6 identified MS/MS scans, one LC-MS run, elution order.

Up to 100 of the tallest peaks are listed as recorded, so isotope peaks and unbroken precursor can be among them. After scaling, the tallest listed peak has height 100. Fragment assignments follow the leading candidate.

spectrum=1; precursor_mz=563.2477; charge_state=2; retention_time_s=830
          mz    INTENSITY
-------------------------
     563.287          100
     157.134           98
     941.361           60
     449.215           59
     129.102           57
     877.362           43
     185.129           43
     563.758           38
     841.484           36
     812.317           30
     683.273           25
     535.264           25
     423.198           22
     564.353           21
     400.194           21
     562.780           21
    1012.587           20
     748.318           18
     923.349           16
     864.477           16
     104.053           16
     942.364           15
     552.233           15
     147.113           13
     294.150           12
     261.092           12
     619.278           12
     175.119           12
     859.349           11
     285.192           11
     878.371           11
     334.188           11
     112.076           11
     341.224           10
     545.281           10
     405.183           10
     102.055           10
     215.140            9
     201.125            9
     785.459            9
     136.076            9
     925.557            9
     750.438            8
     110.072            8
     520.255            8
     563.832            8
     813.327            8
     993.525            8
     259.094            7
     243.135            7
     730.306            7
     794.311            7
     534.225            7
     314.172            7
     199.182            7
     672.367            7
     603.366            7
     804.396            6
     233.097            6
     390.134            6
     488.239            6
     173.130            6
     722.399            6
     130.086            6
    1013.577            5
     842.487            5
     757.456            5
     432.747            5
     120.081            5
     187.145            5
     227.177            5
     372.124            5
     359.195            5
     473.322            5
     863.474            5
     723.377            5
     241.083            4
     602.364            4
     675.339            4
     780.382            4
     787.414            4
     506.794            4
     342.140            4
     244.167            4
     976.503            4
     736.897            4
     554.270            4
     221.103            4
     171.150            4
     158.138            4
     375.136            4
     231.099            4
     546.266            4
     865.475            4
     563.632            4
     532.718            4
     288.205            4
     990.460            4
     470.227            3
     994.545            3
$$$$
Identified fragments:
m/z 147.11: y1 +K
m/z 294.15: y2 +M[Oxidation]
m/z 423.20: y3 +E
m/z 552.23: y4 +E
m/z 683.27: y5 +M
m/z 342.14: y5(2+)
m/z 812.32: y6 +E
m/z 941.36: y7 +E
m/z 185.13: b2 +AL
m/z 314.17: b3 +E
m/z 129.10: y1-18
m/z 130.09: y1-17
m/z 359.20: y3-64
m/z 405.18: y3-18
m/z 488.24: y4-64
m/z 534.23: y4-18
m/z 619.28: y5-64
m/z 748.32: y6-64
m/z 794.31: y6-18
m/z 877.36: y7-64
m/z 923.35: y7-18
m/z 157.13: a2
m/z 372.12: int. EEM-18
m/z 390.13: int. EEM
m/z 102.06: imm E
m/z 104.05: imm M
m/z 158.14: a2 13C
m/z 813.33: y6 13C
m/z 878.37: y7-64 13C
m/z 942.36: y7 13C
Proposed sequence: ALEEMEEM[Oxidation]K
Match confidence: 99%
Lower-ranked matches: nothing close
Elemental formula: C45H76N10O19S2 | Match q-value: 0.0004 | Observed mass: 1124.481 Da

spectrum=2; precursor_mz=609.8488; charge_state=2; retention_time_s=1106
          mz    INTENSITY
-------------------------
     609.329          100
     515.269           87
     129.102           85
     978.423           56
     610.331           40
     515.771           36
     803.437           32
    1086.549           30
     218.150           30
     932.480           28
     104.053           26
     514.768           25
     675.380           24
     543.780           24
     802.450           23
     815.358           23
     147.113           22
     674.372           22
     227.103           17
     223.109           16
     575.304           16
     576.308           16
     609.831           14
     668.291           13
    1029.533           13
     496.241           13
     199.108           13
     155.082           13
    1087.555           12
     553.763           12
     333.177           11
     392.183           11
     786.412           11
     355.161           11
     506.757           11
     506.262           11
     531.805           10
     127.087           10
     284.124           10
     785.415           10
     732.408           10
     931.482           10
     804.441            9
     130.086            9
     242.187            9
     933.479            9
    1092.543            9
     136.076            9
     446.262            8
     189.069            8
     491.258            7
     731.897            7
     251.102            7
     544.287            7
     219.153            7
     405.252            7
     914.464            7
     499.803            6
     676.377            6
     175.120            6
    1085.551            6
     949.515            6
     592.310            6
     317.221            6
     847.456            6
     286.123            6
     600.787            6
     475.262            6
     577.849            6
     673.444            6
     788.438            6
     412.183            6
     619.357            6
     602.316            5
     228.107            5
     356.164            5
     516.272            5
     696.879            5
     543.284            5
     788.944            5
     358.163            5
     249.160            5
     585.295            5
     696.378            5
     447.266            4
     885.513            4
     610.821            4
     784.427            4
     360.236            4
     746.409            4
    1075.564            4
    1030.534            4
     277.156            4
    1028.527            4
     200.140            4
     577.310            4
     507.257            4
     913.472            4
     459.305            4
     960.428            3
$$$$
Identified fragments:
m/z 175.12: y1 +R
m/z 360.24: y3 +GK
m/z 459.31: y4 +V
m/z 673.44: y6 +TI
m/z 949.52: y8 +M[Oxidation]E
m/z 475.26: y8(2+)
m/z 531.81: y9(2+) +L
m/z 885.51: y8-64
m/z 932.48: y8-17
m/z 499.80: y9-64(2+)
m/z 129.10: a2
m/z 242.19: a3
m/z 577.85: p-64(2+)
m/z 104.05: imm M
m/z 933.48: y8-17 13C
Proposed sequence: GVLM[Oxidation]ETIVGKR
Match confidence: 99%
Lower-ranked matches: nothing close
Elemental formula: C52H95N15O16S | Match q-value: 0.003 | Observed mass: 1217.683 Da
Probably co-isolated: MGPEQVEEVAK (2+, m/z 608.80): y1 147.11, b2 189.07, y2 218.15, b3 286.12, y3 317.22, y4 446.26, y5 575.30, y6 674.37, y8 931.48, y9 1028.53, y10 1085.55

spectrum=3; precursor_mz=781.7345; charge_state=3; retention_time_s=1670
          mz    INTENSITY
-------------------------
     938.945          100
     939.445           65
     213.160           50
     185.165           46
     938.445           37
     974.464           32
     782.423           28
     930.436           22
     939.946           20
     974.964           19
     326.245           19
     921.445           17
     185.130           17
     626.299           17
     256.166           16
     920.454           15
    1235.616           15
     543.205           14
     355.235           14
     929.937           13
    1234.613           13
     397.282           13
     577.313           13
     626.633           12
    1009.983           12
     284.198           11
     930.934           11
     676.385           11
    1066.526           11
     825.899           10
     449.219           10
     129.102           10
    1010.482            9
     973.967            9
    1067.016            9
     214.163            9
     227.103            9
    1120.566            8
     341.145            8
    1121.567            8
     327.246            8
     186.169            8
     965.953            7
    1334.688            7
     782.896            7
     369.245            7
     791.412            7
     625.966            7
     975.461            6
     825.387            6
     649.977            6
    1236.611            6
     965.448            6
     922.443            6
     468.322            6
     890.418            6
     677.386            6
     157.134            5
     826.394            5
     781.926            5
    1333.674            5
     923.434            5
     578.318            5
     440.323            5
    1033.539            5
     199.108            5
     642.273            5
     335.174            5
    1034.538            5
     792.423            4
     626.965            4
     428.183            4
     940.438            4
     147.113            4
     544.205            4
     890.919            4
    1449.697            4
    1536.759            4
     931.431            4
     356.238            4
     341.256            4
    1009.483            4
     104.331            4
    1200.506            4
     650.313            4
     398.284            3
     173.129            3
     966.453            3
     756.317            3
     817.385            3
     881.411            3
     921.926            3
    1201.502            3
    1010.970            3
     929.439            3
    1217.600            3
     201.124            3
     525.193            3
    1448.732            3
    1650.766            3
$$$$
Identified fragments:
m/z 147.11: y1 +K
m/z 335.17: y3 +GM
m/z 449.22: y4 +N
m/z 577.31: y5 +K
m/z 676.39: y6 +V
m/z 791.41: y7 +D
m/z 920.45: y8 +E
m/z 1033.54: y9 +I
m/z 1120.57: y10 +S
m/z 1234.61: y11 +N
m/z 1333.67: y12 +V
m/z 825.39: y15(2+) +NSD
m/z 938.45: y17(2+) +PE
m/z 973.97: y18(2+) +A
m/z 1009.48: y19(2+) +A
m/z 213.16: b2 +LV
m/z 326.25: b3 +L
m/z 397.28: b4 +A
m/z 468.32: b5 +A
m/z 129.10: y1-18
m/z 1217.60: y11-17
m/z 881.41: y16-17(2+)
m/z 929.44: y17-18(2+)
m/z 929.94: y17-17(2+)
m/z 965.45: y18-17(2+)
m/z 1650.77: b16-17
m/z 185.17: a2
m/z 440.32: a5
m/z 256.17: int. LAA
m/z 284.20: int. VLA
m/z 341.15: int. PEN
m/z 355.24: int. VLAA
m/z 543.21: int. PENSD
m/z 642.27: int. PENSDV
m/z 186.17: a2 13C
m/z 214.16: b2 13C
m/z 327.25: b3 13C
m/z 356.24: int. VLAA 13C
m/z 398.28: b4 13C
m/z 544.21: int. PENSD 13C
m/z 578.32: y5 13C
m/z 677.39: y6 13C
m/z 792.42: y7 13C
m/z 930.44: y17-17(2+) 13C
m/z 930.93: y17-17(2+) 13C2
m/z 931.43: y17-17(2+) 13C3
m/z 965.95: y18-17(2+) 13C
m/z 966.45: y18-17(2+) 13C2
m/z 1034.54: y9 13C
m/z 1121.57: y10 13C
m/z 1235.62: y11 13C
m/z 1236.61: y11 13C2
m/z 1334.69: y12 13C
Proposed sequence: LVLAAPENSDVNSIEDVKNGMK
Match confidence: 99%
Lower-ranked matches: nothing close
Elemental formula: C99H167N27O36S | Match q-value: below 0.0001 | Observed mass: 2342.182 Da

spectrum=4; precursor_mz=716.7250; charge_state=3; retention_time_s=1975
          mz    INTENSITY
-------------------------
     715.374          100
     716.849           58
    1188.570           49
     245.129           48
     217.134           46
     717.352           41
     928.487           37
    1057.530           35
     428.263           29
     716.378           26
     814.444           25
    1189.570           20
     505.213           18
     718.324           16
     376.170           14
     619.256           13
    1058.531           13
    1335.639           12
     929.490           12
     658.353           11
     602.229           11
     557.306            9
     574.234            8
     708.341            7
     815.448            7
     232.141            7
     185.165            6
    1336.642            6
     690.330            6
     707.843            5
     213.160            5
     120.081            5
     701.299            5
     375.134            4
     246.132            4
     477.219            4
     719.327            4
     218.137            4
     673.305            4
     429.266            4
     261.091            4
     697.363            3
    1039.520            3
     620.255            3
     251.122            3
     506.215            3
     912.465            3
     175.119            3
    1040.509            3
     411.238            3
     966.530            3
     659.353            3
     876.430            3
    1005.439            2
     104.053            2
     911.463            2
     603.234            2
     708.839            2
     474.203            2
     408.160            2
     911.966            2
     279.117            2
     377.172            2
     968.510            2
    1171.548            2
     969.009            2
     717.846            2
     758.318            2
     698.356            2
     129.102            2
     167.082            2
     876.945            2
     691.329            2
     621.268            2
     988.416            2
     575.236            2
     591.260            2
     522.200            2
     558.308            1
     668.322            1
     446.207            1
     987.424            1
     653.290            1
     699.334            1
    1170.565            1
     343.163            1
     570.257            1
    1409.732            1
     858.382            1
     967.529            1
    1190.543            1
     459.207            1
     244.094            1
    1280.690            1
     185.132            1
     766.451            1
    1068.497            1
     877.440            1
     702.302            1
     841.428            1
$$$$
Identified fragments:
m/z 766.45: y7
m/z 966.53: y9 +AE
m/z 1280.69: y12 +SNI
m/z 1409.73: y13 +E
m/z 968.51: y19(2+)
m/z 213.16: b2 +IV
m/z 129.10: y1-18
m/z 185.17: a2
m/z 967.53: y9 13C
m/z 969.01: y19(2+) 13C
Proposed sequence: IVIAADGVESNIAEYAGLKSK
Match confidence: 90%
Lower-ranked matches: nothing close
Elemental formula: C95H158N24O32 | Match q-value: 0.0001 | Observed mass: 2147.153 Da

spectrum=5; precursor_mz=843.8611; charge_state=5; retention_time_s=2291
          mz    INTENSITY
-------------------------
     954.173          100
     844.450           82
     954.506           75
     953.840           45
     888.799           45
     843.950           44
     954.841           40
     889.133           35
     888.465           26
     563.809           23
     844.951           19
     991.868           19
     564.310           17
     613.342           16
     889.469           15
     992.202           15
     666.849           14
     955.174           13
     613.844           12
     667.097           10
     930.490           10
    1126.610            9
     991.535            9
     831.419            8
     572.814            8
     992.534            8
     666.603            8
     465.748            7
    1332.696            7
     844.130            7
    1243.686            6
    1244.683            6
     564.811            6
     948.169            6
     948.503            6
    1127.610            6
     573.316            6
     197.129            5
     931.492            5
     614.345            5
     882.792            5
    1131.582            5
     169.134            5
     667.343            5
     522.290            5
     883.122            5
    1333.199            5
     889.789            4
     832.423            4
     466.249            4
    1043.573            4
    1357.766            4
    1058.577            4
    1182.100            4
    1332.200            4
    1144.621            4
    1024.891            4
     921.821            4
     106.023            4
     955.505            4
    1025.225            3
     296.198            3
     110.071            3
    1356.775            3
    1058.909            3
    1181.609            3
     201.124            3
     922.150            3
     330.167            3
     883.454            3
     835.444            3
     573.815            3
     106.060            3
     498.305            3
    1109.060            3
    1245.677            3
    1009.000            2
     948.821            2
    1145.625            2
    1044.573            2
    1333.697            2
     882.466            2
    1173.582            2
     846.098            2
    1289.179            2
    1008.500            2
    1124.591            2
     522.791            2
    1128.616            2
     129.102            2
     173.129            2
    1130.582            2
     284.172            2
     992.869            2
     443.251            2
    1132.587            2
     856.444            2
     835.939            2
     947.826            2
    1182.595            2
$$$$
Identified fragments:
m/z 284.17: y2 +HK
m/z 498.31: y4 +LT
m/z 1332.20: y24(2+)
m/z 888.47: y24(3+)
m/z 953.84: y26(3+) +PV
m/z 991.54: y27(3+) +L
m/z 831.42: b7
m/z 930.49: b8 +V
m/z 465.75: b8(2+)
m/z 1043.57: b9 +L
m/z 522.29: b9(2+)
m/z 1144.62: b10 +T
m/z 572.81: b10(2+)
m/z 1243.69: b11 +V
m/z 1356.78: b12 +L
m/z 129.10: y1-18
m/z 1126.61: b10-18
m/z 563.81: b10-18(2+)
m/z 169.13: int. PV-28
m/z 173.13: int. TV-28
m/z 197.13: int. PV
m/z 201.12: int. TV
m/z 330.17: int. LES
m/z 110.07: imm H
m/z 466.25: b8(2+) 13C
m/z 522.79: b9(2+) 13C
m/z 564.31: b10-18(2+) 13C
m/z 564.81: b10-18(2+) 13C2
m/z 573.32: b10(2+) 13C
m/z 573.82: b10(2+) 13C2
m/z 832.42: b7 13C
m/z 888.80: y24(3+) 13C
m/z 889.13: y24(3+) 13C2
m/z 889.47: y24(3+) 13C3
m/z 931.49: b8 13C
m/z 954.17: y26(3+) 13C
m/z 954.51: y26(3+) 13C2
m/z 954.84: y26(3+) 13C3
m/z 991.87: y27(3+) 13C
m/z 992.20: y27(3+) 13C2
m/z 992.53: y27(3+) 13C3
m/z 1044.57: b9 13C
m/z 1127.61: b10-18 13C
m/z 1128.62: b10-18 13C2
m/z 1145.63: b10 13C
m/z 1244.68: b11 13C
m/z 1245.68: b11 13C2
m/z 1332.70: y24(2+) 13C
m/z 1333.20: y24(2+) 13C2
m/z 1333.70: y24(2+) 13C3
Proposed sequence: VARPEFMVLTVLPVPPVTVRPSITLESGERSEDDLTHK
Match confidence: 90%
Lower-ranked matches: nothing close
Elemental formula: C187H308N50O58S | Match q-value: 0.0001 | Observed mass: 4214.269 Da

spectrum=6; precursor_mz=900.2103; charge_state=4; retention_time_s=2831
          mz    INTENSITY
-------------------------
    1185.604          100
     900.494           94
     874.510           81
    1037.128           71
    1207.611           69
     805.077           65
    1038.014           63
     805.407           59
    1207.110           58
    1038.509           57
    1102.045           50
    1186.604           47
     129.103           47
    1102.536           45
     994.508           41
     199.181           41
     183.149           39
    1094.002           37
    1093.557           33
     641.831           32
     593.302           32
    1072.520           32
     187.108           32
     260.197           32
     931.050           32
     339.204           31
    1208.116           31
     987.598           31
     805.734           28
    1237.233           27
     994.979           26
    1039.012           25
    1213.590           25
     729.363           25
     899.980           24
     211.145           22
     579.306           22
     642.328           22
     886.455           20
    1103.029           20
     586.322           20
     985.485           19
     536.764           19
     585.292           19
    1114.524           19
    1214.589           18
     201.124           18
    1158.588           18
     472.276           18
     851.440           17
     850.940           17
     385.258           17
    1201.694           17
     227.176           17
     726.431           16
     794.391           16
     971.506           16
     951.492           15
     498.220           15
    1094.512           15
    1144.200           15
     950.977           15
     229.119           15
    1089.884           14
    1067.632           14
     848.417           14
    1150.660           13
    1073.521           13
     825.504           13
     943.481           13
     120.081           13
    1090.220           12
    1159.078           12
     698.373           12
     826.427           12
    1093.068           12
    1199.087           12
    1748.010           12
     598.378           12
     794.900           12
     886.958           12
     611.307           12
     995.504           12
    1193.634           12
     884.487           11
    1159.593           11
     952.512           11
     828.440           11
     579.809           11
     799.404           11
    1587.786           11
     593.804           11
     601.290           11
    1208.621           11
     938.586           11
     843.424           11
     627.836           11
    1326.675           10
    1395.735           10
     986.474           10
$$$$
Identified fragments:
m/z 260.20: y2 +LK
m/z 472.28: y4 +PD
m/z 586.32: y5 +N
m/z 848.42: y7 +FD
m/z 985.49: y8 +H
m/z 1114.52: y9 +E
m/z 1213.59: y10 +V
m/z 1326.68: y11 +I
m/z 1587.79: y13 +NF
m/z 794.39: y13(2+)
m/z 850.94: y14(2+) +I
m/z 886.46: y15(2+) +A
m/z 950.98: y16(2+) +E
m/z 994.51: y17(2+) +S
m/z 1038.01: y18(2+) +S
m/z 1102.05: y19(2+) +Q
m/z 1158.59: y20(2+) +I
m/z 1207.11: y21(2+) +P
m/z 805.08: y21(3+)
m/z 601.29: b5
m/z 943.48: b8 +KDV
m/z 1072.52: b9 +E
m/z 536.76: b9(2+)
m/z 1185.60: b10 +I
m/z 593.30: b10(2+)
m/z 641.83: b11(2+) +P
m/z 1395.74: b12 +I
m/z 698.37: b12(2+)
m/z 129.10: y1-18
m/z 187.11: a2
m/z 183.15: int. IP-28
m/z 211.15: int. IP
m/z 339.20: int. PIQ
m/z 120.08: imm F
m/z 593.80: b10(2+) 13C
m/z 642.33: b11(2+) 13C
m/z 805.41: y21(3+) 13C
m/z 851.44: y14(2+) 13C
m/z 886.96: y15(2+) 13C
m/z 1038.51: y18(2+) 13C
m/z 1039.01: y18(2+) 13C2
m/z 1073.52: b9 13C
m/z 1186.60: b10 13C
m/z 1207.61: y21(2+) 13C
m/z 1208.12: y21(2+) 13C2
m/z 1208.62: y21(2+) 13C3
m/z 1214.59: y10 13C
Proposed sequence: DVKEEKDVEIPIQSSEAINFIVEHFDNPDLK
Match confidence: 99%
Lower-ranked matches: nothing close
Elemental formula: C160H249N39O55 | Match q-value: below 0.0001 | Observed mass: 3596.812 Da
Probably co-isolated: EVADTIVIIPNDKLLEIVQNVPLR (3+, m/z 901.19): b2 229.12, y3 385.26, y6 726.43, y8 938.59, y9 1067.63, y15 1748.01

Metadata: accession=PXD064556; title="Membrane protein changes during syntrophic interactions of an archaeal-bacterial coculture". Species in the dataset: Nitratidesulfovibrio vulgaris str. Hildenborough and Methanococcus maripaludis S2. Sample details: treatment: monoculture; material: whole cells; medium: CCMA medium, anaerobic, 37 °C; time: stationary phase. The digest was prepared with trypsin. Acquisition details: instrument Orbitrap Exploris 480, fragmentation HCD.